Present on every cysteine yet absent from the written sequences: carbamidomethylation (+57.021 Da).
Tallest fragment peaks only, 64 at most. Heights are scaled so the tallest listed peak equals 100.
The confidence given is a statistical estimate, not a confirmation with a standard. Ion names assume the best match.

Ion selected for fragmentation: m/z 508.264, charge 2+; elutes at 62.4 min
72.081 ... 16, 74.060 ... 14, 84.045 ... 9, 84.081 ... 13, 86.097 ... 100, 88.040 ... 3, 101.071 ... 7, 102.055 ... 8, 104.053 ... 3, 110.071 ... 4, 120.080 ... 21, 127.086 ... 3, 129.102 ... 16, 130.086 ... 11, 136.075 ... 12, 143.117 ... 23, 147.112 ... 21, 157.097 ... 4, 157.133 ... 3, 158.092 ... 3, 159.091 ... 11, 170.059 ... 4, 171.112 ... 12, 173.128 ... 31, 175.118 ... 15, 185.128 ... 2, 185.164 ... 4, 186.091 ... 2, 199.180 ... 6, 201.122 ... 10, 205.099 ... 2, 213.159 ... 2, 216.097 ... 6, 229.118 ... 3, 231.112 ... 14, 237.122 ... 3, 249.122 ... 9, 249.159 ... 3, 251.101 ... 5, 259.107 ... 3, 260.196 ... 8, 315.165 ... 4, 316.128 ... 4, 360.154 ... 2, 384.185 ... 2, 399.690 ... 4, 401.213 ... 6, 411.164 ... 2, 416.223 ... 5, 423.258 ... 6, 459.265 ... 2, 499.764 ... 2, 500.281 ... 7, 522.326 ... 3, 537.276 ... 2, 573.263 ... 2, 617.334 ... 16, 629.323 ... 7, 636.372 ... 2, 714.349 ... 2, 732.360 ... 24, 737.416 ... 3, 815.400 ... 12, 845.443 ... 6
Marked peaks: y1 +R at 175.118, y3 +PE at 401.213, y4 +V at 500.281, y5 +E at 629.323, y5++ at 315.165, y6 +W at 815.400, b2 +TV at 201.122, y1-NH3 at 158.092, y3-NH3 at 384.185, y6-NH3++ at 399.690, a1 at 74.060, a2 at 173.128, V immonium at 72.081, E-H2O immonium at 84.045, E immonium at 102.055, W immonium at 159.091
Peptide: TVWEVPER (confident, 99%)
Molecular formula: C46H70N12O14
Theoretical neutral mass: 1014.5134 Da
Matched intensity: 28%
Bond coverage: 5 of 7
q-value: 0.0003
Precursor neutral mass: 1014.513 Da
Residues the ladder does not order: T1-V2, P6-E7
Likely co-fragmented peptide: EFTNVYIK/2 at m/z 507.27, with y1 at 147.112, y2 at 260.196, y3 at 423.258, y4 at 522.326, y5 at 636.372, y6 at 737.416

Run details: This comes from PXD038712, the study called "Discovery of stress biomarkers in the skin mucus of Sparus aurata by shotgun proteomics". Organism: Sparus aurata. Recorded for this sample: material: skin mucus; treatment: hypoxia. The digesting enzyme was trypsin. Mass spectrometer: Q Exactive.